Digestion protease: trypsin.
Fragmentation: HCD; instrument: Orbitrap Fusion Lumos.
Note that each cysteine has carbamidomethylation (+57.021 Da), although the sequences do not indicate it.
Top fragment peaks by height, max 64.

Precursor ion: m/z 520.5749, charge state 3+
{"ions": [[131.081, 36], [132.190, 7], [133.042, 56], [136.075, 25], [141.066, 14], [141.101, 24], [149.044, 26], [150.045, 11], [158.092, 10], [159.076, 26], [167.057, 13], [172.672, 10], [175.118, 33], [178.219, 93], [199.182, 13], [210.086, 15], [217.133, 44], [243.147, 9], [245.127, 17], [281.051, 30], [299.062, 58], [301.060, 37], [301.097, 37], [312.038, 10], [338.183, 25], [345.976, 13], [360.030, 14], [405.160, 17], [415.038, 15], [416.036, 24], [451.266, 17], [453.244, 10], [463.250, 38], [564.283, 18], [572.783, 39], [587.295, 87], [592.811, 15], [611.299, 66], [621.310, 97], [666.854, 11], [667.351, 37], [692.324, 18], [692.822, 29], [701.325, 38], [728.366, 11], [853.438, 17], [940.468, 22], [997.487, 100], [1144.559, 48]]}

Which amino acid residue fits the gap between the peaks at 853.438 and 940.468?
That is a gap of 87.030, so it matches serine (S) (residue mass 87.032).

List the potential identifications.
GTCPFGSK[+114.0429]CLYR (99%)

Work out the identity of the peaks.
y1 = 175.118 | y2 = 338.183 | y3 = 451.266 | y4 = 611.299 | y5 = 853.438 | y6 = 940.468 | y7 = 997.487 | y8 = 1144.559 | y8²⁺ = 572.783 | y9²⁺ = 621.310 | y10²⁺ = 701.325 | b2 = 159.076 | y1-NH3 = 158.092 | y10-H2O²⁺ = 692.324 | b2-H2O = 141.066 | b3-H2O = 301.097 | a2 = 131.081 | int PF-CO = 217.133 | int PF = 245.127 | int CPF = 405.160 | imm. C(cam) = 133.042 | imm. Y = 136.075 | y10-H2O²⁺ iso1 = 692.822